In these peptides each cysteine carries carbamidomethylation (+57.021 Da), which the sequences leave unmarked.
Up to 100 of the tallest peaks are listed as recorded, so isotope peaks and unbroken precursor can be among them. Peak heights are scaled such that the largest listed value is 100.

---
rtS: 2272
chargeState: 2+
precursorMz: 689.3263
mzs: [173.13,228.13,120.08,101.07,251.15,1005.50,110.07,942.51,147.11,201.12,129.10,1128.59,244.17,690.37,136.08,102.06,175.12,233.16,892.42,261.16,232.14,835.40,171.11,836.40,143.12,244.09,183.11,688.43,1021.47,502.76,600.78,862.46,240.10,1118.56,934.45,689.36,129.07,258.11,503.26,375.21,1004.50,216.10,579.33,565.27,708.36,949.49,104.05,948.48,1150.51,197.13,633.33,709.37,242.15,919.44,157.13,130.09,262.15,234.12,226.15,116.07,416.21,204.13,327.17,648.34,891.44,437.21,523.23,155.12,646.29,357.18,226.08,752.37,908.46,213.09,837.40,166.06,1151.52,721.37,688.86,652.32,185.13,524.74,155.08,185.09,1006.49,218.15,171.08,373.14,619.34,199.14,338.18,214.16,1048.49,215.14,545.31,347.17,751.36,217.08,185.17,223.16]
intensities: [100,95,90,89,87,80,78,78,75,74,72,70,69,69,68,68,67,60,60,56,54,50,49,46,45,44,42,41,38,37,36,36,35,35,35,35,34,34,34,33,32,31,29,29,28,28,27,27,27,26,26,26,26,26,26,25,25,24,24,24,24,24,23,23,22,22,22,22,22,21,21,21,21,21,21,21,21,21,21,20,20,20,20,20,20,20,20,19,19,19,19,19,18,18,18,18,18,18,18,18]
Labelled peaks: 147.11 y(1) +K, 244.17 y(2) +P, 375.21 y(3) +M, 892.42 y(8), 1021.47 y(9) +E, 1150.51 y(10) +E, 228.13 b(2) +IN, 357.18 b(3) +E, 129.10 y(1)-18, 130.09 y(1)-17, 226.15 y(2)-18, 102.06 imm E, 104.05 imm M
ID: INEESGMIEMPK [fairly confident, 90%]
Molecular formula: C57H96N14O21S2 | Precursor mass error: +4.7 ppm | Bonds covered: 6 of 11 | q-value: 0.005

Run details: Digestion: trypsin. The experiment used HCD for fragmentation.